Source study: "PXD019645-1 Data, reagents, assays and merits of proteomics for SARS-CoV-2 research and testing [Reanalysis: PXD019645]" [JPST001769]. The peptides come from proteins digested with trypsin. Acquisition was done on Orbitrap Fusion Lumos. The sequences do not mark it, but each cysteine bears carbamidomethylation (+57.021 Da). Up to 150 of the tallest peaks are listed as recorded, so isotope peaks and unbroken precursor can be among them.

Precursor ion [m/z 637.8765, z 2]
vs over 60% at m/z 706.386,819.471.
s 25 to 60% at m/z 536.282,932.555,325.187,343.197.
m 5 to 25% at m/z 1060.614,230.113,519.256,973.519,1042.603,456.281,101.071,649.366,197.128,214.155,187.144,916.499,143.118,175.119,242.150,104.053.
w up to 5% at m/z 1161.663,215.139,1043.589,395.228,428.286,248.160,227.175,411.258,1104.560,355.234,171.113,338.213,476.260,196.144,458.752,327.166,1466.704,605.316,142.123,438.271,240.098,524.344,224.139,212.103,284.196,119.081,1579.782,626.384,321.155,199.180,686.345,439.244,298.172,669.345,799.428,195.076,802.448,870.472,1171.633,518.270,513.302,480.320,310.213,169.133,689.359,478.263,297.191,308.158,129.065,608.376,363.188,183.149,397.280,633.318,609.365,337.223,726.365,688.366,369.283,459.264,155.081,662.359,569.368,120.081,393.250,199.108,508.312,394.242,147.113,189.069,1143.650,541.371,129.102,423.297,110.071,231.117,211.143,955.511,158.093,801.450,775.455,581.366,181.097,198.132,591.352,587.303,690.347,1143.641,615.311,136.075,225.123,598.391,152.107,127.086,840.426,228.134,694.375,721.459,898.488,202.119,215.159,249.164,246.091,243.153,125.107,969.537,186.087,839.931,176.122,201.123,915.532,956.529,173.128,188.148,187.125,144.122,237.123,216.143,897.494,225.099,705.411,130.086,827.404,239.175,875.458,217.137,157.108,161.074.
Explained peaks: imm(Q) 101.071, imm(Y) 136.075, int. LG-CO 143.118, int. LG-CO iso1 144.122, y1-H2O 157.108, y1-NH3 158.093, int. LG 171.113, y1 175.119, y1 iso1 176.122, int. PT-H2O 181.097, int. LP-CO 183.149, a2 187.144, a2 iso1 188.148, b2-H2O 197.128, b2-H2O iso1 198.132, int. PT 199.108, int. LL-CO 199.180, int. TQ-CO 202.119, int. LP 211.143, int. TQ-H2O 212.103, int. QL-CO 214.155, b2 215.139, int. QL-CO iso1 215.159, b2 iso1 216.143, int. LL 227.175, int. TQ 230.113, int. TQ iso1 231.117, int. QL 242.150, int. QL iso1 243.153, int. LLG 284.196, y2-NH3 321.155, y5^2 325.187, b3 343.197, int. QLL 355.234, int. LLGL 397.280, a4 428.286, b4-H2O 438.271, b4 456.281, y4-H2O 518.270, y4-NH3 519.256, y4 536.282, a5 541.371, b5 569.368, a6 598.391, b6-H2O 608.376, b6-NH3 609.365, b6 626.384, y5 649.366, y6-NH3 689.359, y6 706.386, b7-H2O 721.459, y7-NH3 802.448, y7 819.471, y8-NH3 915.532, y8 932.555, y9-H2O 1042.603, y9-NH3 1043.589, y9 1060.614, y10-H2O 1143.650, y10 1161.663
Assignment: ITQLLGLPTYR
ID confidence: 99%
Chemical formula: C59H99N15O16
Calculated mass: 1273.7394 Da
Precursor error: -0.8 ppm
Intensity explained: 80%
Bond coverage: 8 of 10
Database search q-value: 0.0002
Order not shown by the fragments: P8-Y10